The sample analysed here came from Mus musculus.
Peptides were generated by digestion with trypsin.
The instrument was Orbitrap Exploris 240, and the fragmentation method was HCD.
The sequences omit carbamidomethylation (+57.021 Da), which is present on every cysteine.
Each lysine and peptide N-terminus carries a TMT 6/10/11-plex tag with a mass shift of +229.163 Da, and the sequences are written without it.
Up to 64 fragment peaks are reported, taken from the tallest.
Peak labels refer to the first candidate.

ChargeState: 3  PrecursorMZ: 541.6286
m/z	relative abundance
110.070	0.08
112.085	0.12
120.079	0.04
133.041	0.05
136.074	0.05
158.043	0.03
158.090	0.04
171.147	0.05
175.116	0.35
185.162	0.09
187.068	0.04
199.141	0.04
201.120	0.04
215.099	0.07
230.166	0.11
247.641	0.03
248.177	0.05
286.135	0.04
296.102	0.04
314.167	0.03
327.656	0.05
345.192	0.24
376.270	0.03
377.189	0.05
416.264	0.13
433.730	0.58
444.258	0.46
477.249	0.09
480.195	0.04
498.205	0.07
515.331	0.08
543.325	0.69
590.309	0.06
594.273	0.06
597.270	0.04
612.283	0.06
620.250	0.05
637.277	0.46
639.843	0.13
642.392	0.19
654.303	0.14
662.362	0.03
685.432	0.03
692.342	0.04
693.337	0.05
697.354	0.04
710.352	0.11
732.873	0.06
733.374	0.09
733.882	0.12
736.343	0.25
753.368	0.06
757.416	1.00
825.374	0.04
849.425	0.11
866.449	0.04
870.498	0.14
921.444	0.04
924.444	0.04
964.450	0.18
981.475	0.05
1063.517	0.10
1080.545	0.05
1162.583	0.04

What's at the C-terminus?
Arginine (R)

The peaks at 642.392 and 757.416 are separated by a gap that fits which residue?
The gap comes to 115.024. The residue that fits is aspartate (D), residue mass 115.027.

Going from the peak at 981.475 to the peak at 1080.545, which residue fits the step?
Subtraction gives 99.070, which matches the residue mass of valine (V) (99.068).

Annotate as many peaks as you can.
112.085 -> Imm-R-NH3 | 133.041 -> Imm-C(cam) | 136.074 -> Imm-Y | 158.090 -> y1-NH3+ | 171.147 -> int VV-CO | 175.116 -> y1+ | 199.141 -> int VV | 215.099 -> int VD | 230.166 -> whole tag | 247.641 -> y3++ | 314.167 -> int VVD | 327.656 -> y4++ | 345.192 -> b1+ | 377.189 -> y5++ | 416.264 -> a2+ | 433.730 -> y6++ | 444.258 -> b2+ | 477.249 -> y3-NH3+ | 480.195 -> int CYR | 515.331 -> a3+ | 543.325 -> b3+ | 590.309 -> y9++ | 637.277 -> y4-NH3+ | 639.843 -> y10++ | 642.392 -> b4+ | 654.303 -> y4+ | 736.343 -> y5-NH3+ | 753.368 -> y5+ | 757.416 -> b5+ | 849.425 -> y6-NH3+ | 866.449 -> y6+ | 870.498 -> b6+ | 964.450 -> y7-NH3+ | 981.475 -> y7+ | 1063.517 -> y8-NH3+ | 1080.545 -> y8+ | 1162.583 -> y9-NH3+

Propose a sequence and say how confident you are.
DVVVDLVCYRR
Conf.: almost certain, 99%

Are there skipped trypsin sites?
Uncut after R10; total 1.